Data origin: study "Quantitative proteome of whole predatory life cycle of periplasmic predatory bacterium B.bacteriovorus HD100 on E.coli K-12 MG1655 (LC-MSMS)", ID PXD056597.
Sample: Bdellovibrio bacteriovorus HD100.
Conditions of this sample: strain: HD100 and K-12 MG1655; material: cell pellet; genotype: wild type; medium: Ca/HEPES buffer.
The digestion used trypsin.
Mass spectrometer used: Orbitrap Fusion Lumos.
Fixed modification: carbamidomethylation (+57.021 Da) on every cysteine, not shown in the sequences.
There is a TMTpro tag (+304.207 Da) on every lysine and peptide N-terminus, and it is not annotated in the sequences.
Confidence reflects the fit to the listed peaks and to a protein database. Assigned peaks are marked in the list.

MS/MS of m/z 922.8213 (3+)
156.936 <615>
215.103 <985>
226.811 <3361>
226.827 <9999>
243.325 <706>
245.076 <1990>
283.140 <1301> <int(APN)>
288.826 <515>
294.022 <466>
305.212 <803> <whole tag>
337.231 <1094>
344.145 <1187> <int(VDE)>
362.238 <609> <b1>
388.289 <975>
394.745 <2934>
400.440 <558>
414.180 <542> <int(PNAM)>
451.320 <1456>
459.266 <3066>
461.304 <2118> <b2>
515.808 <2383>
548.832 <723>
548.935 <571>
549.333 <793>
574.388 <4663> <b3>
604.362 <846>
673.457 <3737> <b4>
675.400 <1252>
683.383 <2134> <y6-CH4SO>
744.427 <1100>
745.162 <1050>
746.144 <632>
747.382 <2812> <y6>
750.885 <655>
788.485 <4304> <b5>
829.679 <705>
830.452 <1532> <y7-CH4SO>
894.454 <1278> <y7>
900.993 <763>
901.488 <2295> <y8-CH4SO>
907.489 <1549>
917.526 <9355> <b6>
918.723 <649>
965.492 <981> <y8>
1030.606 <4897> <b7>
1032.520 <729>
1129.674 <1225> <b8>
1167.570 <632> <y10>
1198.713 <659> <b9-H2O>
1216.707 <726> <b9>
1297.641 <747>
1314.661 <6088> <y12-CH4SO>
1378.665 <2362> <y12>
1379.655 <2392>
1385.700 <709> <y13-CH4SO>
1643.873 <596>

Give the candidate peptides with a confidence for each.
GVIVDELVSTAPNAMAFPSM(ox)QIR (0.99)